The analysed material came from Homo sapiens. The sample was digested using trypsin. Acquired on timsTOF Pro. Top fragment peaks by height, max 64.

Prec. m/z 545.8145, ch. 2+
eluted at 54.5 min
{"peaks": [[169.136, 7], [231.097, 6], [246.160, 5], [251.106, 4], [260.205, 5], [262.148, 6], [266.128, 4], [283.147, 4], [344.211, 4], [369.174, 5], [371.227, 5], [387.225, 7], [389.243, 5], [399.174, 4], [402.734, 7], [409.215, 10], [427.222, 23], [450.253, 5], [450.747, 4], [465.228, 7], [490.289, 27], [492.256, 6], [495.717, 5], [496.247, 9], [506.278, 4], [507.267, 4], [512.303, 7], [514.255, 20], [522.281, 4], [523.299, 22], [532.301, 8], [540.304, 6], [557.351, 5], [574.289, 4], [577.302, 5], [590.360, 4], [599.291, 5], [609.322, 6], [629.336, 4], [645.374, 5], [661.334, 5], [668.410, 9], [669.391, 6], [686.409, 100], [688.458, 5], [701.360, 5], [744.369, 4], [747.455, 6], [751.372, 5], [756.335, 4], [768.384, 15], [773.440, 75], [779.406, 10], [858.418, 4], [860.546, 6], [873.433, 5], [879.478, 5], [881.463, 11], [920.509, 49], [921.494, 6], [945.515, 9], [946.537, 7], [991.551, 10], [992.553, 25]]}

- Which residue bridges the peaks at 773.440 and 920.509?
  Gap 147.069: phenylalanine (F), residue mass 147.068.

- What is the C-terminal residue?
  K (lysine).

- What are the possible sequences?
  1. VAFSPVTELK | 99%

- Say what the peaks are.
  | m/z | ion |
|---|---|
| 231.10 | int(TE) |
| 371.23 | y3-H2O |
| 387.23 | y7++ |
| 389.24 | y3 |
| 427.22 | int(PVTE) |
| 490.29 | y4 |
| 540.30 | int(PVTEL) |
| 668.41 | y6-H2O |
| 669.39 | y6-NH3 |
| 686.41 | y6 |
| 773.44 | y7 |
| 920.51 | y8 |
| 991.55 | y9 |

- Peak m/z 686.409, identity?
  The m/z 686.409 peak is y6, meaning the last 6 residues (PVTELK), charge 1+.

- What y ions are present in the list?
  y3, y4, y6, y7, y8 and y9.